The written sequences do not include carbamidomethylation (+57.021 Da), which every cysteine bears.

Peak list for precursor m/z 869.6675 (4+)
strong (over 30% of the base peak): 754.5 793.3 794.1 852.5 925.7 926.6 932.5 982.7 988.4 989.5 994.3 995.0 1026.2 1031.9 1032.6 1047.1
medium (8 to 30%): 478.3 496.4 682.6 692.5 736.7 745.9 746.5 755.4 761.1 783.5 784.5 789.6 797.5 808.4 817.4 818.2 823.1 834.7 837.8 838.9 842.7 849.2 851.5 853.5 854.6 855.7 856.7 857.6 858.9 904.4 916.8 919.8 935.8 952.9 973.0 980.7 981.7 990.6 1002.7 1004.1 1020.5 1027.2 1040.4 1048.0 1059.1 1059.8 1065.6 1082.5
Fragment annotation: y25³⁺ or b18-H2O²⁺ at 994.3; y15²⁺ at 925.7; y17²⁺ at 1047.1; y26³⁺ at 1031.9; b5 at 496.4; b9 at 1040.4; b7 at 797.5; y18²⁺ at 1082.5; b5-H2O at 478.3
Putative peptide: GLIVLWDNEASNADQTYNSTQQLESLSWHR
Confidence: 0.90
Not ruled out: none found
Monoisotopic mass: 3474.6440 Da | Error: -0.9 ppm | Matched intensity: 21%

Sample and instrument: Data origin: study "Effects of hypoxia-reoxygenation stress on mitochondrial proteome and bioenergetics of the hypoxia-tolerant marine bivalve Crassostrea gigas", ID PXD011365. The sample was obtained from Magallana gigas. Experimental condition: material: gill mitochondria; extract: phosphoprotein-enriched mitochondrial proteins. Enzymatic digestion was performed using trypsin. Expect fragment mass errors of up to 0.5 m/z.